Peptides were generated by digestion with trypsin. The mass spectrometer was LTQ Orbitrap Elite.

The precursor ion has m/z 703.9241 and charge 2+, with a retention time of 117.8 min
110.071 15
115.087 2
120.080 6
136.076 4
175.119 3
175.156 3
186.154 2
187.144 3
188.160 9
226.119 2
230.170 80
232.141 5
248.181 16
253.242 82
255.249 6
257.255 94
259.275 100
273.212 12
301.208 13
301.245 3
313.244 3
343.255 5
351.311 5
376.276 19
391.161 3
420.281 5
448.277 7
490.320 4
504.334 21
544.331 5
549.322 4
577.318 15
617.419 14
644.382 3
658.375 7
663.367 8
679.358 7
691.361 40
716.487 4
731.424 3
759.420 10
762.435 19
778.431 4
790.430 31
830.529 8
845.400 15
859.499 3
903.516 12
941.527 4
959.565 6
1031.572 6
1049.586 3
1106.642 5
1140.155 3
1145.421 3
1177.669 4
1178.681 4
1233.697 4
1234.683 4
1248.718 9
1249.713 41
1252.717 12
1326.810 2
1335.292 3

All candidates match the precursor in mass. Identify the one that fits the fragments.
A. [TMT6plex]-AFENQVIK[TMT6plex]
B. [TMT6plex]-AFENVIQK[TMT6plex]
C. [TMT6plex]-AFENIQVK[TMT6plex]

Which one? B, [TMT6plex]-AFENVIQK[TMT6plex].

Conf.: 0.99
Fragment annotation: 120.080 is F immonium | 230.170 is cleaved tag | 273.212 is a1 | 301.208 is b1 | 376.276 is y1 | 391.161 is int. FEN | 420.281 is a2 | 448.277 is b2 | 504.334 is y2 | 549.322 is a3 | 577.318 is b3 | 617.419 is y3 | 663.367 is a4 | 691.361 is b4 | 716.487 is y4 | 762.435 is a5 | 790.430 is b5 | 830.529 is y5 | 903.516 is b6 | 959.565 is y6 | 1031.572 is b7 | 1106.642 is y7